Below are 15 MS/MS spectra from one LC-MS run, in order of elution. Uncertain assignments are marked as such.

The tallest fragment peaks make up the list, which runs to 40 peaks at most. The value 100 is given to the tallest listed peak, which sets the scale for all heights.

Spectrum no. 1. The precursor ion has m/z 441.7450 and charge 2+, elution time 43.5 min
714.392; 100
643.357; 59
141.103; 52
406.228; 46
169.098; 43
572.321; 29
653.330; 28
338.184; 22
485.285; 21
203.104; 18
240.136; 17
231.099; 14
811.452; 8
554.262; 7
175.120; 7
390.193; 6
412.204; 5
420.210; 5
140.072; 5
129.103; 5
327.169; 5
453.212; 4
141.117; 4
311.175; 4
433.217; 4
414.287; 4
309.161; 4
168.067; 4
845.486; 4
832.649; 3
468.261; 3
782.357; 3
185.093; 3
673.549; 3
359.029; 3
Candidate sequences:
* APAASPNVR | 0.99
Formula: C37H63N13O12
Matched intensity: 72%
Bond coverage: 6 of 8
Precursor neutral mass: 881.475 Da
Residues the ladder does not order: P6-V8
Ion assignments:
714.392; 100 = y7
643.357; 59 = y6
141.103; 52 = a2
406.228; 46 = y8^2
169.098; 43 = b2
572.321; 29 = y5
653.330; 28 = ?
338.184; 22 = ?
485.285; 21 = y4
203.104; 18 = ?
240.136; 17 = b3
231.099; 14 = ?
811.452; 8 = y8
554.262; 7 = ?
175.120; 7 = y1
390.193; 6 = ?
412.204; 5 = ?
420.210; 5 = ?
140.072; 5 = ?
129.103; 5 = ?
327.169; 5 = internal PAAS
453.212; 4 = ?
141.117; 4 = ?
311.175; 4 = b4
433.217; 4 = ?
414.287; 4 = ?
309.161; 4 = ?
168.067; 4 = ?
845.486; 4 = ?
832.649; 3 = ?
468.261; 3 = y4-17
782.357; 3 = ?
185.093; 3 = internal SP
673.549; 3 = ?
359.029; 3 = ?

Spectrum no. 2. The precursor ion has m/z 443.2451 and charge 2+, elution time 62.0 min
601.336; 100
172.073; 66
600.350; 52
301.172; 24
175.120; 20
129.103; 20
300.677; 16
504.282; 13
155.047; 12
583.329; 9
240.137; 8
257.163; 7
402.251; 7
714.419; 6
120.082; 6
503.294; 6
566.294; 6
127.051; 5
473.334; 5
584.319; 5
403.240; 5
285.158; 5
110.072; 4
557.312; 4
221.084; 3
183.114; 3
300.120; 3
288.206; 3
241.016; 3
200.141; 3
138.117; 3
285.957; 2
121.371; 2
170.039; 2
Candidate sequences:
* GNIPTLN(deam)R | 0.90
Formula: C37H64N12O13
Matched intensity: 60%
Bond coverage: 4 of 7
Precursor neutral mass: 884.476 Da
Residues the ladder does not order: G1-N2, T5-N7
Ion assignments:
601.336; 100 = y5
172.073; 66 = b2
600.350; 52 = ?
301.172; 24 = y5^2
175.120; 20 = y1
129.103; 20 = ?
300.677; 16 = ?
504.282; 13 = y4
155.047; 12 = b2-17
583.329; 9 = y5-18
240.137; 8 = ?
257.163; 7 = a3
402.251; 7 = ?
714.419; 6 = y6
120.082; 6 = ?
503.294; 6 = ?
566.294; 6 = ?
127.051; 5 = ?
473.334; 5 = ?
584.319; 5 = ?
403.240; 5 = ?
285.158; 5 = b3
110.072; 4 = ?
557.312; 4 = ?
221.084; 3 = ?
183.114; 3 = ?
300.120; 3 = ?
288.206; 3 = ?
241.016; 3 = ?
200.141; 3 = ?
138.117; 3 = ?
285.957; 2 = ?
121.371; 2 = ?
170.039; 2 = ?

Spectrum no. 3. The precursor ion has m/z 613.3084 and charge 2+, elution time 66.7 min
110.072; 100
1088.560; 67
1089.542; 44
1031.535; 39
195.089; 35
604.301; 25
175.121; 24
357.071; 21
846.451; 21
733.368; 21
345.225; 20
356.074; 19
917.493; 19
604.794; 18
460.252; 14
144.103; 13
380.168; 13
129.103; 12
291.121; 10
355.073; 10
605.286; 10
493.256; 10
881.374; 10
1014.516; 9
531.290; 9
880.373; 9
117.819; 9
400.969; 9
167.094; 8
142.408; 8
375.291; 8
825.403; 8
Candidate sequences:
* HGNALW(ox)LNER | 0.90
Formula: C53H80N18O16
Matched intensity: 66%
Bond coverage: 7 of 9
Precursor neutral mass: 1224.602 Da
Residues the ladder does not order: L7-E9
Ion assignments:
110.072; 100 = immonium H
1088.560; 67 = y9
1089.542; 44 = ?
1031.535; 39 = y8
195.089; 35 = b2
604.301; 25 = p-18^2
175.121; 24 = y1
357.071; 21 = ?
846.451; 21 = y6
733.368; 21 = y5
345.225; 20 = ?
356.074; 19 = ?
917.493; 19 = y7
604.794; 18 = p-17^2
460.252; 14 = ?
144.103; 13 = ?
380.168; 13 = b4
129.103; 12 = ?
291.121; 10 = b3-18
355.073; 10 = ?
605.286; 10 = ?
493.256; 10 = b5
881.374; 10 = ?
1014.516; 9 = y8-17
531.290; 9 = y4
880.373; 9 = ?
117.819; 9 = ?
400.969; 9 = ?
167.094; 8 = a2
142.408; 8 = ?
375.291; 8 = ?
825.403; 8 = ?

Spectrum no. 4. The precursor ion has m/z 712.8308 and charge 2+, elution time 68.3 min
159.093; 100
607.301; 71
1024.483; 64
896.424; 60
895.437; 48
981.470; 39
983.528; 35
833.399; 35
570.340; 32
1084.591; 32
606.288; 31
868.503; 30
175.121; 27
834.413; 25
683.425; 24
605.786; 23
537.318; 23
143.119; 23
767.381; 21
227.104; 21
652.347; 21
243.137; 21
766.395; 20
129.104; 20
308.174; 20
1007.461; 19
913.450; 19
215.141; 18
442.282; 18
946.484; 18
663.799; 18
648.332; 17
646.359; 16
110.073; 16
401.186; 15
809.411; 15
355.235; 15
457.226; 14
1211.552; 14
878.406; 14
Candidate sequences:
* VDWQEN(deam)DFSKR | 0.80
* VDWQ(deam)ENDFSKR | 0.15
Precursor neutral mass: 1423.647 Da
Ion assignments for the first candidate:
159.093; 100 = immonium W
607.301; 71 = ?
1024.483; 64 = y8
896.424; 60 = y7
895.437; 48 = ?
981.470; 39 = ?
983.528; 35 = ?
833.399; 35 = ?
570.340; 32 = ?
1084.591; 32 = ?
606.288; 31 = y9^2 M+1
868.503; 30 = ?
175.121; 27 = y1
834.413; 25 = ?
683.425; 24 = ?
605.786; 23 = y9^2
537.318; 23 = y4
143.119; 23 = ?
767.381; 21 = y6
227.104; 21 = ?
652.347; 21 = y5
243.137; 21 = ?
766.395; 20 = ?
129.104; 20 = ?
308.174; 20 = ?
1007.461; 19 = y8-17
913.450; 19 = ?
215.141; 18 = ?
442.282; 18 = ?
946.484; 18 = ?
663.799; 18 = ?
648.332; 17 = ?
646.359; 16 = ?
110.073; 16 = ?
401.186; 15 = b3
809.411; 15 = ?
355.235; 15 = ?
457.226; 14 = ?
1211.552; 14 = ?
878.406; 14 = y7-18

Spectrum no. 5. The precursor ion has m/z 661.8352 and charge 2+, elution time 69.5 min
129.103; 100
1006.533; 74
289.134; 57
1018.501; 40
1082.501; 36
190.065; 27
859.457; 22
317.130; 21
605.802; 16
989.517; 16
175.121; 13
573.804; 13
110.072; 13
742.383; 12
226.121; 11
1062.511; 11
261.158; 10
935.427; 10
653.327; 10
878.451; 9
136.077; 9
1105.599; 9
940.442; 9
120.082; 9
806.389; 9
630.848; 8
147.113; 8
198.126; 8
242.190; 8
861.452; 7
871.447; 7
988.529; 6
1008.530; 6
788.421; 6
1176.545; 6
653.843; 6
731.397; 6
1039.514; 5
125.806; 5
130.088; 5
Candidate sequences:
* (cam)-C(cam)VFALREENK | 0.90
Formula: C56H91N17O18S
Matched intensity: 60%
Bond coverage: 6 of 9
Precursor neutral mass: 1321.656 Da
Residues the ladder does not order: L5-E8
Ion assignments:
129.103; 100 = y1-18
1006.533; 74 = y8
289.134; 57 = a2
1018.501; 40 = ?
1082.501; 36 = ?
190.065; 27 = a1
859.457; 22 = y7
317.130; 21 = b2
605.802; 16 = ?
989.517; 16 = y8-17
175.121; 13 = ?
573.804; 13 = ?
110.072; 13 = ?
742.383; 12 = ?
226.121; 11 = ?
1062.511; 11 = b8
261.158; 10 = y2
935.427; 10 = ?
653.327; 10 = p-17^2
878.451; 9 = ?
136.077; 9 = ?
1105.599; 9 = y9
940.442; 9 = ?
120.082; 9 = immonium F
806.389; 9 = ?
630.848; 8 = ?
147.113; 8 = y1
198.126; 8 = ?
242.190; 8 = ?
861.452; 7 = ?
871.447; 7 = ?
988.529; 6 = y8-18
1008.530; 6 = ?
788.421; 6 = y6
1176.545; 6 = b9
653.843; 6 = ?
731.397; 6 = ?
1039.514; 5 = ?
125.806; 5 = ?
130.088; 5 = y1-17

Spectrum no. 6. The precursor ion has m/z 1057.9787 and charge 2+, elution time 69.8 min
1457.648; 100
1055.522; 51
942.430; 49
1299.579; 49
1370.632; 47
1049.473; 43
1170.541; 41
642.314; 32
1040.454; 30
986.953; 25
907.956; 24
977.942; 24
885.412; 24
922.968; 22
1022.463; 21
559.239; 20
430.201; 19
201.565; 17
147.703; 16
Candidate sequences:
* AATGEEVSAEDLGGADLH(cam)C(cam)R | 0.70
Precursor neutral mass: 2113.943 Da
Ion assignments:
1457.648; 100 = y13
1055.522; 51 = y9
942.430; 49 = y8
1299.579; 49 = y11
1370.632; 47 = y12
1049.473; 43 = p-17^2
1170.541; 41 = y10
642.314; 32 = y4
1040.454; 30 = ?
986.953; 25 = y18^2
907.956; 24 = ?
977.942; 24 = y18-18^2
885.412; 24 = y7
922.968; 22 = ?
1022.463; 21 = y19^2
559.239; 20 = b6
430.201; 19 = b5
201.565; 17 = ?
147.703; 16 = ?

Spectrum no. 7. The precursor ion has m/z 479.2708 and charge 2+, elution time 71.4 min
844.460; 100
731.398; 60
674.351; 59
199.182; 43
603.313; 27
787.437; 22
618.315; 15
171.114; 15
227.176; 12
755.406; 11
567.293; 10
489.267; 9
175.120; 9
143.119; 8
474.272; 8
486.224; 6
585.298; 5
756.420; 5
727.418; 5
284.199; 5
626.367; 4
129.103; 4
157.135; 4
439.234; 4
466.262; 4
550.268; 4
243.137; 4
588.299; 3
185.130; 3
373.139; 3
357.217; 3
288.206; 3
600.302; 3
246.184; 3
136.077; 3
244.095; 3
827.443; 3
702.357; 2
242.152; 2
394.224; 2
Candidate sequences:
* IGLAEE(cam)IR | 0.40
Precursor neutral mass: 956.527 Da
Ion assignments:
844.460; 100 = y7
731.398; 60 = ?
674.351; 59 = y5
199.182; 43 = ?
603.313; 27 = y4
787.437; 22 = y6
618.315; 15 = ?
171.114; 15 = b2
227.176; 12 = ?
755.406; 11 = ?
567.293; 10 = ?
489.267; 9 = ?
175.120; 9 = y1
143.119; 8 = a2
474.272; 8 = y3
486.224; 6 = ?
585.298; 5 = y4-18
756.420; 5 = ?
727.418; 5 = ?
284.199; 5 = b3
626.367; 4 = ?
129.103; 4 = ?
157.135; 4 = internal LA-28
439.234; 4 = ?
466.262; 4 = ?
550.268; 4 = ?
243.137; 4 = ?
588.299; 3 = ?
185.130; 3 = internal LA
373.139; 3 = ?
357.217; 3 = ?
288.206; 3 = y2
600.302; 3 = ?
246.184; 3 = ?
136.077; 3 = ?
244.095; 3 = ?
827.443; 3 = ?
702.357; 2 = ?
242.152; 2 = internal GLA
394.224; 2 = y6^2

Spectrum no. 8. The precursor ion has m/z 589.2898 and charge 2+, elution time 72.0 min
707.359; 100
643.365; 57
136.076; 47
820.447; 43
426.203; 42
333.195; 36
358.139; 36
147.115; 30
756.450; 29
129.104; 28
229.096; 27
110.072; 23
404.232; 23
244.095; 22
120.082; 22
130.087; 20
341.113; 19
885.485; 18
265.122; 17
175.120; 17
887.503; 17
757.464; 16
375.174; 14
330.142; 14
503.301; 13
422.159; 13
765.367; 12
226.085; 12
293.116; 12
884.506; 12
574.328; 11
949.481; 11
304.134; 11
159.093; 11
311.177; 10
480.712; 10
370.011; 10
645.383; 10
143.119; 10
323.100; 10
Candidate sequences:
* GGNEIGM(ox)VAWK | 0.99
Formula: C51H80N14O16S
Matched intensity: 64%
Bond coverage: 7 of 10
Precursor neutral mass: 1176.565 Da
Residues the ladder does not order: G1-N3, G6-M7
Ion assignments:
707.359; 100 = y6
643.365; 57 = y6-64
136.076; 47 = ?
820.447; 43 = y7
426.203; 42 = ?
333.195; 36 = y2
358.139; 36 = b4
147.115; 30 = y1
756.450; 29 = y7-64
129.104; 28 = y1-18
229.096; 27 = b3
110.072; 23 = ?
404.232; 23 = y3
244.095; 22 = internal NE
120.082; 22 = ?
130.087; 20 = y1-17
341.113; 19 = b4-17
885.485; 18 = y8-64
265.122; 17 = ?
175.120; 17 = ?
887.503; 17 = ?
757.464; 16 = ?
375.174; 14 = internal GM(ox)VA
330.142; 14 = a4
503.301; 13 = y4
422.159; 13 = ?
765.367; 12 = ?
226.085; 12 = internal NE-18
293.116; 12 = ?
884.506; 12 = ?
574.328; 11 = ?
949.481; 11 = y8
304.134; 11 = internal GM(ox)V
159.093; 11 = immonium W
311.177; 10 = ?
480.712; 10 = ?
370.011; 10 = ?
645.383; 10 = ?
143.119; 10 = ?
323.100; 10 = ?

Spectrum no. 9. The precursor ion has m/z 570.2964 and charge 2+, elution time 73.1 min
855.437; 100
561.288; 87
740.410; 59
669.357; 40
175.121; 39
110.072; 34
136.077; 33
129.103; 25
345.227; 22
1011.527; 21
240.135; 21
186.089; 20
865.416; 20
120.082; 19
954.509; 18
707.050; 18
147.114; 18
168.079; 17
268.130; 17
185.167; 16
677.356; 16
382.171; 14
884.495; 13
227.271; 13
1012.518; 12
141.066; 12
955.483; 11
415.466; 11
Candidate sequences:
* QGVDAD(-h2o)INGLR | 0.85
Formula: C47H78N16O17
Matched intensity: 56%
Bond coverage: 6 of 10
Precursor neutral mass: 1138.578 Da
Residues the ladder does not order: A5-N8, G9-L10
Ion assignments:
855.437; 100 = y8
561.288; 87 = p-18^2
740.410; 59 = y7
669.357; 40 = ?
175.121; 39 = y1
110.072; 34 = ?
136.077; 33 = ?
129.103; 25 = ?
345.227; 22 = y3
1011.527; 21 = y10
240.135; 21 = ?
186.089; 20 = b2
865.416; 20 = ?
120.082; 19 = ?
954.509; 18 = y9
707.050; 18 = ?
147.114; 18 = ?
168.079; 17 = b2-18
268.130; 17 = b3-17
185.167; 16 = ?
677.356; 16 = ?
382.171; 14 = b4-18
884.495; 13 = ?
227.271; 13 = ?
1012.518; 12 = ?
141.066; 12 = ?
955.483; 11 = ?
415.466; 11 = ?

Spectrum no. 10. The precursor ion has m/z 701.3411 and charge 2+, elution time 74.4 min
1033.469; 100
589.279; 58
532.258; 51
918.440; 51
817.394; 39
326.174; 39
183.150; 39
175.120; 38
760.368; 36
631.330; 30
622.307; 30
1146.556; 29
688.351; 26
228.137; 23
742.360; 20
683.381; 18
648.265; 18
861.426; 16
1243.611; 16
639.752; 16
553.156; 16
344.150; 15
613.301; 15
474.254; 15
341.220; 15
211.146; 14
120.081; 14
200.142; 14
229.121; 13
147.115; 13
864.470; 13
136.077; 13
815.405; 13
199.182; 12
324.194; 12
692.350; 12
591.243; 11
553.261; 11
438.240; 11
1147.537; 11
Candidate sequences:
* GTPLDTEVPME(cam)R | 0.35
* GTPLDTE(cam)VPMER | 0.30
* GTPLDTEVPM(cam)ER | 0.05
Precursor neutral mass: 1400.668 Da
Ion assignments for the first candidate:
1033.469; 100 = y8
589.279; 58 = y4
532.258; 51 = ?
918.440; 51 = y7
817.394; 39 = y6
326.174; 39 = internal PLD
183.150; 39 = internal PL-28
175.120; 38 = y1
760.368; 36 = ?
631.330; 30 = ?
622.307; 30 = y10^2
1146.556; 29 = y9
688.351; 26 = y5
228.137; 23 = a3
742.360; 20 = ?
683.381; 18 = ?
648.265; 18 = ?
861.426; 16 = ?
1243.611; 16 = y10
639.752; 16 = ?
553.156; 16 = ?
344.150; 15 = ?
613.301; 15 = y10-18^2
474.254; 15 = ?
341.220; 15 = ?
211.146; 14 = internal PL
120.081; 14 = ?
200.142; 14 = ?
229.121; 13 = internal LD
147.115; 13 = ?
864.470; 13 = ?
136.077; 13 = ?
815.405; 13 = ?
199.182; 12 = ?
324.194; 12 = ?
692.350; 12 = ?
591.243; 11 = ?
553.261; 11 = ?
438.240; 11 = ?
1147.537; 11 = ?

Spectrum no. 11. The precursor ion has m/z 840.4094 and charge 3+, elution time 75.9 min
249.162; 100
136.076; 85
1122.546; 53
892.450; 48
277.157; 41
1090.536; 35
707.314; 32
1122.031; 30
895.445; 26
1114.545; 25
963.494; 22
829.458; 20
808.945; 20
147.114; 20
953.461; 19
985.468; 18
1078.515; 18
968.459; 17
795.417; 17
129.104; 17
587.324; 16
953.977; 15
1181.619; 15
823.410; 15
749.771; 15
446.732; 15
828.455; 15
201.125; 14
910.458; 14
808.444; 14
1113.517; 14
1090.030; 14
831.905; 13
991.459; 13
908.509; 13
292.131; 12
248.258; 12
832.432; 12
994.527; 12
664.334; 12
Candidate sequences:
* YLSSVSSQETQGGPLAPM(ox)TGTIEK + a sodium ion in place of a proton (+21.982 Da) (site open) | 0.40
Precursor neutral mass: 2518.206 Da
Ion assignments:
249.162; 100 = a2
136.076; 85 = immonium Y
1122.546; 53 = ?
892.450; 48 = y8
277.157; 41 = b2
1090.536; 35 = y22-64^2 M+1
707.314; 32 = ?
1122.031; 30 = y22^2
895.445; 26 = ?
1114.545; 25 = ?
963.494; 22 = y9
829.458; 20 = ?
808.945; 20 = ?
147.114; 20 = y1
953.461; 19 = ?
985.468; 18 = y19^2
1078.515; 18 = y21^2
968.459; 17 = ?
795.417; 17 = ?
129.104; 17 = y1-18
587.324; 16 = y11^2
953.977; 15 = ?
1181.619; 15 = ?
823.410; 15 = ?
749.771; 15 = ?
446.732; 15 = y8^2
828.455; 15 = y8-64
201.125; 14 = internal LS
910.458; 14 = ?
808.444; 14 = ?
1113.517; 14 = y22-17^2
1090.030; 14 = y22-64^2
831.905; 13 = ?
991.459; 13 = ?
908.509; 13 = ?
292.131; 12 = ?
248.258; 12 = ?
832.432; 12 = ?
994.527; 12 = ?
664.334; 12 = ?

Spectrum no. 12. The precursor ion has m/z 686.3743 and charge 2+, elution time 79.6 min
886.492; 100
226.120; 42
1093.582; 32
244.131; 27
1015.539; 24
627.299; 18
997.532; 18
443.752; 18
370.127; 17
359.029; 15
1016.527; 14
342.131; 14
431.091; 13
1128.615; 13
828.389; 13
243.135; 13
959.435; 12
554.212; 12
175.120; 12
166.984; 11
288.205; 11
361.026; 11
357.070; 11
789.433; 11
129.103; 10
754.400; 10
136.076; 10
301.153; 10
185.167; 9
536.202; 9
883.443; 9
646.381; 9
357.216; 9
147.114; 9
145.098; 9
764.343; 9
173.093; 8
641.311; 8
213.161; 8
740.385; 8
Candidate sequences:
* GSVLEPE(me)GTVEIK | 0.85
Formula: C60H102N14O22
Matched intensity: 54%
Bond coverage: 6 of 12
Precursor neutral mass: 1370.734 Da
Residues the ladder does not order: G1-V3, G8-I12
Ion assignments:
886.492; 100 = y8
226.120; 42 = b3-18
1093.582; 32 = ?
244.131; 27 = b3
1015.539; 24 = y9
627.299; 18 = internal PE(me)GTVE
997.532; 18 = y9-18
443.752; 18 = y8^2
370.127; 17 = ?
359.029; 15 = ?
1016.527; 14 = ?
342.131; 14 = ?
431.091; 13 = ?
1128.615; 13 = y10
828.389; 13 = ?
243.135; 13 = internal LE
959.435; 12 = ?
554.212; 12 = ?
175.120; 12 = ?
166.984; 11 = ?
288.205; 11 = ?
361.026; 11 = ?
357.070; 11 = ?
789.433; 11 = y7
129.103; 10 = y1-18
754.400; 10 = ?
136.076; 10 = ?
301.153; 10 = ?
185.167; 9 = internal VL-28
536.202; 9 = ?
883.443; 9 = ?
646.381; 9 = y6
357.216; 9 = b4
147.114; 9 = y1
145.098; 9 = ?
764.343; 9 = ?
173.093; 8 = ?
641.311; 8 = ?
213.161; 8 = internal VL
740.385; 8 = ?

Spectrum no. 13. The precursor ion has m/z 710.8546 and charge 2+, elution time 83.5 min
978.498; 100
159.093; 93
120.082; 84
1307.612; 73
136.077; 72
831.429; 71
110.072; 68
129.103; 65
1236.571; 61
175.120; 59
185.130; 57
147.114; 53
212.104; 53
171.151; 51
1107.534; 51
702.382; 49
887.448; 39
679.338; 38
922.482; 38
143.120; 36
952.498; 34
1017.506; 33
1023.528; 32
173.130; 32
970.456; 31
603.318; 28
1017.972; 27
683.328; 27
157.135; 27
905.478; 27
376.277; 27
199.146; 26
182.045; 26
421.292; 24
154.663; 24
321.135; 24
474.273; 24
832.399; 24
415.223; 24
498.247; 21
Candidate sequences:
* IAEEFEVELE(cam)R | 0.70
Precursor neutral mass: 1419.695 Da
Ion assignments:
978.498; 100 = y7
159.093; 93 = ?
120.082; 84 = immonium F
1307.612; 73 = y10
136.077; 72 = ?
831.429; 71 = y6
110.072; 68 = ?
129.103; 65 = ?
1236.571; 61 = y9
175.120; 59 = y1
185.130; 57 = b2
147.114; 53 = ?
212.104; 53 = ?
171.151; 51 = ?
1107.534; 51 = y8
702.382; 49 = y5
887.448; 39 = ?
679.338; 38 = ?
922.482; 38 = ?
143.120; 36 = ?
952.498; 34 = ?
1017.506; 33 = ?
1023.528; 32 = ?
173.130; 32 = ?
970.456; 31 = ?
603.318; 28 = y4
1017.972; 27 = ?
683.328; 27 = ?
157.135; 27 = a2
905.478; 27 = ?
376.277; 27 = ?
199.146; 26 = ?
182.045; 26 = ?
421.292; 24 = ?
154.663; 24 = ?
321.135; 24 = ?
474.273; 24 = y3
832.399; 24 = ?
415.223; 24 = ?
498.247; 21 = ?

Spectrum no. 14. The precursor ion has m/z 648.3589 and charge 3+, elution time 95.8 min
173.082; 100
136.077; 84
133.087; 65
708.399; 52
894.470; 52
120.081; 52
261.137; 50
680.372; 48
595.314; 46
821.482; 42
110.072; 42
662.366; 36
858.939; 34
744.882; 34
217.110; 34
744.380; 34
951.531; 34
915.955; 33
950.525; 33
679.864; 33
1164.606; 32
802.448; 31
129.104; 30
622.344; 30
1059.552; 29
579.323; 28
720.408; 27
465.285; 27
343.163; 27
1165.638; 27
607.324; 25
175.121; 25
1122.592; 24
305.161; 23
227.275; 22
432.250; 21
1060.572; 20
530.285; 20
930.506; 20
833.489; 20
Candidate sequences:
* HTLLNTVDVELIYEGVK | 0.99
Formula: C88H143N21O28
Matched intensity: 44%
Bond coverage: 10 of 16
Precursor neutral mass: 1942.055 Da
Residues the ladder does not order: H1-L4, E14-K17
Ion assignments:
173.082; 100 = ?
136.077; 84 = immonium Y
133.087; 65 = ?
708.399; 52 = y6
894.470; 52 = b8
120.081; 52 = ?
261.137; 50 = ?
680.372; 48 = b6
595.314; 46 = y5
821.482; 42 = y7
110.072; 42 = immonium H
662.366; 36 = b6-18
858.939; 34 = ?
744.882; 34 = ?
217.110; 34 = ?
744.380; 34 = ?
951.531; 34 = y8 M+1
915.955; 33 = ?
950.525; 33 = y8
679.864; 33 = ?
1164.606; 32 = y10
802.448; 31 = ?
129.104; 30 = y1-18
622.344; 30 = ?
1059.552; 29 = ?
579.323; 28 = b5
720.408; 27 = ?
465.285; 27 = b4
343.163; 27 = ?
1165.638; 27 = ?
607.324; 25 = ?
175.121; 25 = ?
1122.592; 24 = b10
305.161; 23 = ?
227.275; 22 = ?
432.250; 21 = y4
1060.572; 20 = ?
530.285; 20 = ?
930.506; 20 = ?
833.489; 20 = ?

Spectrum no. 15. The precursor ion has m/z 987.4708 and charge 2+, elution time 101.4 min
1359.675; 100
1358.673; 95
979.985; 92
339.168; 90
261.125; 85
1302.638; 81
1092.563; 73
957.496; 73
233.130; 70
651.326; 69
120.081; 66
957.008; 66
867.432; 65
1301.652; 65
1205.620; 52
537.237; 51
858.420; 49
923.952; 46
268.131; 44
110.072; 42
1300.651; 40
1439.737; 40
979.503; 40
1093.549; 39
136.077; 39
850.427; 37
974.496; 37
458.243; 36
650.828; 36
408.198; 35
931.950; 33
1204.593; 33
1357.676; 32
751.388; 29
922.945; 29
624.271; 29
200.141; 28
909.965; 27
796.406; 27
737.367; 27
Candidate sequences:
* N(-nh3)GIAFMGPPSQAMWALGDK | 0.40
Precursor neutral mass: 1972.927 Da
Ion assignments:
1359.675; 100 = ?
1358.673; 95 = ?
979.985; 92 = ?
339.168; 90 = b4
261.125; 85 = ?
1302.638; 81 = ?
1092.563; 73 = ?
957.496; 73 = ?
233.130; 70 = ?
651.326; 69 = ?
120.081; 66 = immonium F
957.008; 66 = ?
867.432; 65 = ?
1301.652; 65 = ?
1205.620; 52 = ?
537.237; 51 = ?
858.420; 49 = ?
923.952; 46 = ?
268.131; 44 = b3
110.072; 42 = ?
1300.651; 40 = y12
1439.737; 40 = ?
979.503; 40 = ?
1093.549; 39 = ?
136.077; 39 = ?
850.427; 37 = ?
974.496; 37 = ?
458.243; 36 = ?
650.828; 36 = y12^2
408.198; 35 = ?
931.950; 33 = ?
1204.593; 33 = ?
1357.676; 32 = y13
751.388; 29 = ?
922.945; 29 = ?
624.271; 29 = ?
200.141; 28 = ?
909.965; 27 = ?
796.406; 27 = ?
737.367; 27 = ?

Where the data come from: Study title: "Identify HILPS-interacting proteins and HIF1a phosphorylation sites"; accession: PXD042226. Taxonomy: Homo sapiens. Recorded for this sample: material: RNA pull-down eluate; treatment: bait: biotinylated antisense HILPS RNA (control). Digestion protease: trypsin. Recorded with HCD fragmentation (instrument: Q Exactive).